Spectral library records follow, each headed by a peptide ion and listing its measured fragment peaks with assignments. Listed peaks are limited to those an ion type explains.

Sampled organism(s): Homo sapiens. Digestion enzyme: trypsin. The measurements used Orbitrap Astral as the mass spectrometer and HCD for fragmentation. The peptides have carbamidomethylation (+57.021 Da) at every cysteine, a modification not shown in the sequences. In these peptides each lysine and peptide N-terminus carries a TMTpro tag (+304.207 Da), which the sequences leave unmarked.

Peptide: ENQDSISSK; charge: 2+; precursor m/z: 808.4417
243.108[5] [int NQ]
305.214[37] [tag ion]
406.264[16] [a1]
434.258[66] [b1]
445.164[8] [int NQDS]
451.319[52] [y1]
520.307[12] [a2]
531.272[5] [b2-NH3]
538.352[47] [y2]
548.300[33] [b2]
625.383[84] [y3]
648.364[14] [a3]
676.356[19] [b3]
738.466[15] [y4]
791.385[100] [b4]
799.440[6] [prec-H2O^2]
799.930[12] [prec-NH3^2]
825.498[76] [y5]
860.411[12] [b5-H2O]
861.395[5] [b5-NH3]
878.414[82] [b5]
940.524[25] [y6]
963.508[21] [a6]
973.484[11] [b6-H2O]
991.504[35] [b6]
1050.536[4] [a7]
1051.555[7] [y7-NH3]
1068.582[8] [y7]
1078.536[24] [b7]
1147.558[11] [b8-H2O]
1165.573[12] [b8]
1182.633[12] [y8]
Confidence: very strong

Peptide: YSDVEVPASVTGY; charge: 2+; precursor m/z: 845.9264
136.076[14] [Y immonium]
182.081[11] [y1]
238.119[32] [int PAS-H2O]
239.102[10] [y2]
256.127[17] [int PAS]
355.199[14] [int VPAS]
468.281[6] [b1]
670.334[35] [b3]
694.337[29] [y7]
769.406[26] [b4]
870.448[14] [a5]
898.448[100] [b5]
969.524[10] [a6]
997.522[68] [b6]
Confidence: very strong

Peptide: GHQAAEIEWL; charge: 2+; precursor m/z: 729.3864
143.081[2] [int AA]
159.091[40] [W immonium]
201.086[3] [int AE]
215.138[2] [int EI-CO]
225.124[5] [int EI-H2O]
243.134[4] [int EI]
318.181[4] [y2]
362.239[6] [b1]
372.174[2] [int EIE]
376.702[9] [b5-NH3^2]
385.219[68] [b5^2]
441.225[8] [b6-NH3^2]
449.737[100] [b6^2]
471.299[10] [a2]
497.764[3] [b7-NH3^2]
499.293[29] [b2]
506.282[18] [b7^2]
570.797[4] [b8^2]
627.349[31] [b3]
698.392[15] [b4]
769.427[11] [b5]
870.472[6] [a6]
898.470[17] [b6]
1140.592[3] [b8]
Confidence: very strong

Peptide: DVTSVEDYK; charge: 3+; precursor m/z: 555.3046
136.075[55] [Y immonium]
217.082[5] [int ED-CO]
227.066[7] [int ED-H2O]
245.076[5] [int ED]
305.213[12] [tag ion]
307.692[6] [y2^2]
420.239[52] [b1]
451.320[100] [y1]
519.313[14] [b2]
602.352[10] [b3-H2O]
614.383[25] [y2]
620.358[17] [b3]
689.379[49] [b4-H2O]
707.388[54] [b4]
711.398[4] [y3-H2O]
729.408[53] [y3]
788.443[5] [b5-H2O]
806.463[11] [b5]
858.450[11] [y4]
1050.527[17] [b7]
Confidence: very strong

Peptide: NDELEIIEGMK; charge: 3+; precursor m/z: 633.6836
215.137[10] [int EL-CO]
243.135[7] [int EL]
291.682[9] [y2^2]
300.155[5] [int IEG]
305.215[8] [tag ion]
419.258[3] [b1]
451.321[50] [y1]
534.282[19] [b2]
582.357[7] [y2]
639.379[43] [y3]
663.326[63] [b3]
759.387[3] [b4-NH3]
768.423[23] [y4]
776.412[34] [b4]
881.516[9] [y5]
905.452[100] [b5]
1018.532[24] [b6]
Confidence: very strong